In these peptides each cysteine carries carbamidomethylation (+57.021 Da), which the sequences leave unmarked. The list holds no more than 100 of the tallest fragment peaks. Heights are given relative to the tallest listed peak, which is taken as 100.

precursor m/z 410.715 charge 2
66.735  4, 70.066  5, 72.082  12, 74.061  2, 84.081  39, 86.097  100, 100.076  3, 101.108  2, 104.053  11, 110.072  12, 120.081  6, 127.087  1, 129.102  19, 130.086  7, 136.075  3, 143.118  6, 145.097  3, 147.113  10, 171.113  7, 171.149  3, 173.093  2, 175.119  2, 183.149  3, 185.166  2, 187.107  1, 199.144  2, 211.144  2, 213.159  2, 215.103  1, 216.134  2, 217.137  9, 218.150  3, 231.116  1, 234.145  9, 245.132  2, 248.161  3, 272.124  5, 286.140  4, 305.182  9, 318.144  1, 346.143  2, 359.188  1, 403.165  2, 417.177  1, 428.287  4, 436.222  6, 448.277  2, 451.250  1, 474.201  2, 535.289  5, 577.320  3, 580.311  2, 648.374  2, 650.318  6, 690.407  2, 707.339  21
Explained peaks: {"y1 +K": 147.113, "y2 +S": 234.145, "y3 +A": 305.182, "y4 +M": 436.222, "y5 +V": 535.289, "y6 +D": 650.318, "y7 +G": 707.339, "b2 +LG": 171.113, "b3 +D": 286.140, "y1-H2O": 129.102, "y1-NH3": 130.086, "y2-H2O": 216.134, "a2": 143.118, "int(DV-CO)": 187.107, "int(DV)": 215.103, "int(VM)": 231.116, "int(GDV)": 272.124, "int(DVM)": 346.143, "int(GDVM)": 403.165, "int(DVMA)": 417.177, "immonium V": 72.082, "immonium K-NH3": 84.081, "immonium L/I": 86.097, "immonium K": 101.108, "immonium M": 104.053}
Match: LGDVMASK
Match probability: 99%
Lower-ranked matches: none found
PTMs: none
Molecular formula: C34H61N9O12S
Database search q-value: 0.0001
From protein: Small ribosomal subunit protein bS1 (rpsA, Q1D5U8)
Measured neutral mass: 819.415 Da

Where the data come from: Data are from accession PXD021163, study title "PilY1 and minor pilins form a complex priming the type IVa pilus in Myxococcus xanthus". The sample under study is from Myxococcus xanthus DK 1622. The sample: strain: DK1622 derivative. Proteins were digested with trypsin. Spectra were acquired on Q Exactive.